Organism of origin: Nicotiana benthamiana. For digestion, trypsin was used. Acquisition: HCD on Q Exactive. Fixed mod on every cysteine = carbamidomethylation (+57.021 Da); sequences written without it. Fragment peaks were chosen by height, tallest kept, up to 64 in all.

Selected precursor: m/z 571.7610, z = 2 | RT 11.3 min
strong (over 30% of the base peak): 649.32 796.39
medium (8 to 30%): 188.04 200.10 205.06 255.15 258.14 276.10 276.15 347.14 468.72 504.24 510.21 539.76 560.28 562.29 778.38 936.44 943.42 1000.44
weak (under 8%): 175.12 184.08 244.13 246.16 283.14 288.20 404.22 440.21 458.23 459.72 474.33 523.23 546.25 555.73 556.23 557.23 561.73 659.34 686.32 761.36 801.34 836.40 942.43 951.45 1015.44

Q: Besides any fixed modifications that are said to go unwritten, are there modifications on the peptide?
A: Affirmative: oxidation on M4.

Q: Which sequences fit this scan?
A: AAGM[+15.9949]FSGTQEK - 0.99

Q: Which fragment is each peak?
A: 200.10 b3, 205.06 internal-GM[+15.9949], 258.14 y2-18, 276.10 internal-AGM[+15.9949], 276.15 y2, 283.14 b4-64, 347.14 b4, 404.22 y3, 539.76 precursor-64^2, 562.29 y5, 649.32 y6, 778.38 y7-18, 796.39 y7, 936.44 y9-64, 943.42 y8, 1000.44 y9

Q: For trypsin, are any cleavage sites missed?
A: No, none.